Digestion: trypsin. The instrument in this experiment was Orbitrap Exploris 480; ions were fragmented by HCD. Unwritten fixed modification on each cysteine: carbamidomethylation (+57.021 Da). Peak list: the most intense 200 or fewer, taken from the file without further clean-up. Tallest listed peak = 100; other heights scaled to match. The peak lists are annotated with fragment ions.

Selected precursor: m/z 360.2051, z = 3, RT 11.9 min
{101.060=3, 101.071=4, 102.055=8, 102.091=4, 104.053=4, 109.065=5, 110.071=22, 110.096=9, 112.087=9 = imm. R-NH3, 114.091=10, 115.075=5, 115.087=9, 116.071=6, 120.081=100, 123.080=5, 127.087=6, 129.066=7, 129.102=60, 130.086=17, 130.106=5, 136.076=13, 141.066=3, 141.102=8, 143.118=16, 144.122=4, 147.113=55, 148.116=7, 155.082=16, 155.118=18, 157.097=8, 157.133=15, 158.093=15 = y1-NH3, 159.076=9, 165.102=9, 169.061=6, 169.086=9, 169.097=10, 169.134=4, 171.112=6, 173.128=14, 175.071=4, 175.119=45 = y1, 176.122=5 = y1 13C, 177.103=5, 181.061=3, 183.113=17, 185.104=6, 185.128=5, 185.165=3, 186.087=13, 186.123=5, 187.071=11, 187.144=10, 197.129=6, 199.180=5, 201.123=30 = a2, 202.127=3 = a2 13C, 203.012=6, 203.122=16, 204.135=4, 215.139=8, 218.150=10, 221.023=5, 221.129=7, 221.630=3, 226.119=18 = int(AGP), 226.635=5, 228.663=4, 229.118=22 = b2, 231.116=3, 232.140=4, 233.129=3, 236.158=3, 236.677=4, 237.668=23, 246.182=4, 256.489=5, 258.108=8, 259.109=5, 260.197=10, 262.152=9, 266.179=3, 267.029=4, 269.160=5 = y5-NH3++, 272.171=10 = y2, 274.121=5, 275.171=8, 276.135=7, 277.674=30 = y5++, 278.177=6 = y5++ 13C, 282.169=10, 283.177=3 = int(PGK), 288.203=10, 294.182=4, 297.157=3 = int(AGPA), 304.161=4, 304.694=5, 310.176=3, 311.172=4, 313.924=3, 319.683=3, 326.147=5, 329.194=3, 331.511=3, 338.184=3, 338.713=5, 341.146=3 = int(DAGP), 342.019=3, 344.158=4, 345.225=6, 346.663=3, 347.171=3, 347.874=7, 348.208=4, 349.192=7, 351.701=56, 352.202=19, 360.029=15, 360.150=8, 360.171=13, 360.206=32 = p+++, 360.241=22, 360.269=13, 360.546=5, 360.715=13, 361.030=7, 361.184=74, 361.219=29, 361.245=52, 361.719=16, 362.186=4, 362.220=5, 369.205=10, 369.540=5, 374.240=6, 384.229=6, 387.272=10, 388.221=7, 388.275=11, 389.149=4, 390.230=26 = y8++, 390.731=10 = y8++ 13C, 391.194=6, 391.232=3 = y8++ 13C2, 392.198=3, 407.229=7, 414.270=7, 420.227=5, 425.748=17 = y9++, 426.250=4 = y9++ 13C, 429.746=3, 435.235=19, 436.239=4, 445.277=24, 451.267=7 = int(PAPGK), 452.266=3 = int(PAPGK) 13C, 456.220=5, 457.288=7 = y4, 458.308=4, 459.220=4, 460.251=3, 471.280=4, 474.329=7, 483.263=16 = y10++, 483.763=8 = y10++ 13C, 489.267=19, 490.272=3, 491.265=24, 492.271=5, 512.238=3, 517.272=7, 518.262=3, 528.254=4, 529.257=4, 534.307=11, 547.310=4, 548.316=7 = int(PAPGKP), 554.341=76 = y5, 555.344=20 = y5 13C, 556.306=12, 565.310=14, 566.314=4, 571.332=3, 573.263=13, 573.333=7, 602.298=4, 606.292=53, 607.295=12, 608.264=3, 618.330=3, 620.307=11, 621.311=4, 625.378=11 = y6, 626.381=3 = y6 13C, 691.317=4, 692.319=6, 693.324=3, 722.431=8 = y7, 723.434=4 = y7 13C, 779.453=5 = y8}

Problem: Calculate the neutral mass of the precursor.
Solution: Mass (neutral) 1077.593 Da, computed as (m/z − 1.00728) × 3.

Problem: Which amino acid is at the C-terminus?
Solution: That is arginine (R).

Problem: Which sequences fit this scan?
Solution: LDAGPAPGKPR
Certainty: 0.99

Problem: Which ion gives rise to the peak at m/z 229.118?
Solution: The ion at m/z 229.118 is b2, corresponding to the first 2 residues (LD), charge 1+.

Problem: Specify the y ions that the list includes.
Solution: y1, y2, y4, y5, y6, y7, y8, y9 and y10.

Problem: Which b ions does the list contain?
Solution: b2.

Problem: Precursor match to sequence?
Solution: The deviation from the calculated m/z of 360.2050 is +0.4 ppm.